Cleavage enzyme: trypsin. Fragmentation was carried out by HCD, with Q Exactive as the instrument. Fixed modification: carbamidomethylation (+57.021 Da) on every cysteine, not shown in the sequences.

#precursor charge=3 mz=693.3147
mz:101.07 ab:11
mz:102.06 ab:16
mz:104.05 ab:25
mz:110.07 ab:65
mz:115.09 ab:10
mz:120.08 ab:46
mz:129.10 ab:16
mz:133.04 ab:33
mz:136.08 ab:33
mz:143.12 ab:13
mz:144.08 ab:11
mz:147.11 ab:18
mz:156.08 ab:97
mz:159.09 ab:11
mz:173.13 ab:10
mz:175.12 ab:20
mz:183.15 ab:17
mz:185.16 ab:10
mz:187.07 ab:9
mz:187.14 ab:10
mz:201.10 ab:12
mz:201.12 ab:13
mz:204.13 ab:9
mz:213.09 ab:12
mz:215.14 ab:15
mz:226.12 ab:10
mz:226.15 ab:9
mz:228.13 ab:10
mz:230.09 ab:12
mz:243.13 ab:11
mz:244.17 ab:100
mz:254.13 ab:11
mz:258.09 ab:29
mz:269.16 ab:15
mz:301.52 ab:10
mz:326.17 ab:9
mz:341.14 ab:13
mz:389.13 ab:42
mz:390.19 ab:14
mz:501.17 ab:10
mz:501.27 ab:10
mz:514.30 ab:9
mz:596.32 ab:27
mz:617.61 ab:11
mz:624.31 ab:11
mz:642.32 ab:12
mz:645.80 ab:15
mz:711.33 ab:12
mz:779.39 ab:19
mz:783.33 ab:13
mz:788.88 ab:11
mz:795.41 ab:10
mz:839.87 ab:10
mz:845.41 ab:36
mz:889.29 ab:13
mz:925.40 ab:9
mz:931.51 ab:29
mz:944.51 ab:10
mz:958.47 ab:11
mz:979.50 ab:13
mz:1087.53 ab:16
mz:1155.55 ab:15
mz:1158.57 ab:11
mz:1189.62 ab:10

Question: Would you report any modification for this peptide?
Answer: None.

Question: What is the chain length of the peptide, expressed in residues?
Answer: Its length is 17 residues.

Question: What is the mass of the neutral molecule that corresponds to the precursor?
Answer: Result 2076.922 Da; calc: (m/z − 1.00728) × 3.

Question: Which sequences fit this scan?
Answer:
#1 MPCPQDCPISLHELMIH [high]

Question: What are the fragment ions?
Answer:
| m/z | ion |
|---|---|
| 156.08 | y1 |
| 110.07 | immonium H |
| 389.13 | b3 |
| 845.41 | y14^2 |
| 133.04 | immonium C(cam) |
| 104.05 | immonium M |
| 779.39 | y6 |
| 102.06 | immonium E |
| 269.16 | y2 |
| 390.19 | y6^2 |
| 783.33 | b13^2 |
| 979.50 | y8 |
| 889.29 | b7 |
| 341.14 | PQD internal |
| 642.32 | y5 |
| 201.10 | a2 |
| 101.07 | immonium Q |
| 624.31 | y5-18 |
| 501.17 | CPQD internal |
| 839.87 | b14^2 |

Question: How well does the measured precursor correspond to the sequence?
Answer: Error in ppm: -1.5 (calculated m/z 693.3157).